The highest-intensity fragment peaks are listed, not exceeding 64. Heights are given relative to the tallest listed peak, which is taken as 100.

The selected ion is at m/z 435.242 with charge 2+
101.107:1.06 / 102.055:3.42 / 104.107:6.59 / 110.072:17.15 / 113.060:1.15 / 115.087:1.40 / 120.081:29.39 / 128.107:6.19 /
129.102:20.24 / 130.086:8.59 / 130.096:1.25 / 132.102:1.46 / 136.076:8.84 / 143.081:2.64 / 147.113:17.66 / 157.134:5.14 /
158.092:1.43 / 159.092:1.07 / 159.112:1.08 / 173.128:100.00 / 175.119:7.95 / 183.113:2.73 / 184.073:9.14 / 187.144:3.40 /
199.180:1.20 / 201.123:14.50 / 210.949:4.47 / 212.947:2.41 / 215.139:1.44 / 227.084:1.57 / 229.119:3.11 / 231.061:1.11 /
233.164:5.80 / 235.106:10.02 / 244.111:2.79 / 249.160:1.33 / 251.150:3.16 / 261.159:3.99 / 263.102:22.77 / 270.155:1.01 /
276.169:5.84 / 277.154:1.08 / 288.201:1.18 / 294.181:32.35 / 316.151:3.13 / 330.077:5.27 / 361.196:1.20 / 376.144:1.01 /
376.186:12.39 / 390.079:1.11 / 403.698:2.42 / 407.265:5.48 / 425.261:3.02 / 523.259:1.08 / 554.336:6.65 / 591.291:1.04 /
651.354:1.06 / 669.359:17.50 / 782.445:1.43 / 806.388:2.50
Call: SLDFIFK
Confidence: confident
Modified residues: none; Chemical formula: C43H64N8O11; Calculated monoisotopic mass: 868.4695 Da; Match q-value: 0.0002; Neutral mass: 868.469 Da; Cleavage: one end was not made by the enzyme; Order not shown by the fragments: none
What each peak is: 101.11 = Imm-K, 120.08 = Imm-F, 129.10 = y1-H2O, 130.09 = y1-NH3, 147.11 = y1, 173.13 = a2, 183.11 = b2-H2O, 201.12 = b2, 229.12 = int(LD), 233.16 = int(FI-CO), 235.11 = int(DF-CO), 261.16 = int(FI), 263.10 = int(DF), 276.17 = y2-H2O, 277.15 = y2-NH3, 294.18 = y2, 316.15 = b3, 376.19 = int(LDF), 407.27 = y3, 554.34 = y4, 651.35 = y5-H2O, 669.36 = y5, 782.45 = y6

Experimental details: The sample material stems from Drosophila melanogaster. The protease used was trypsin. Fragmentation: HCD; instrument: Q Exactive.